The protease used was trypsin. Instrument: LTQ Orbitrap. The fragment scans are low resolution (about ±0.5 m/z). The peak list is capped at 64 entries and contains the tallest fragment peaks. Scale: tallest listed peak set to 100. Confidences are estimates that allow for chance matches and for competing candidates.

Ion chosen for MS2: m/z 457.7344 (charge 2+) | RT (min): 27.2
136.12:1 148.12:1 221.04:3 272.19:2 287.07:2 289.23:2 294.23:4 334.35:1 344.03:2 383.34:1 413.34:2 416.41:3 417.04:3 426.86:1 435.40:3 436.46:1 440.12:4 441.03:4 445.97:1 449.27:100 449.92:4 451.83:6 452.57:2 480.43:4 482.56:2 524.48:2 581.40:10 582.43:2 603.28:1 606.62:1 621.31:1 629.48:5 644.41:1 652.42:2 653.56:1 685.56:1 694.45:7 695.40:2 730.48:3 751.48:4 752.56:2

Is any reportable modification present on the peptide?
No modification to report.

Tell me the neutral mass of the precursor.
Evaluating 2 × (m/z − 1.00728) gives 913.454 Da.

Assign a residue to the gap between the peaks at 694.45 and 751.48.
With a residue mass of 57.02, glycine (G) matches the gap of 57.03.

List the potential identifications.
YGLTGEFK (very high)

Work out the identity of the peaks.
221.04 (b2), 294.23 (y2), 435.40 (b4), 480.43 (y4), 581.40 (y5), 582.43 (y5 iso1), 621.31 (b6), 694.45 (y6), 695.40 (y6 iso1), 751.48 (y7), 752.56 (y7 iso1)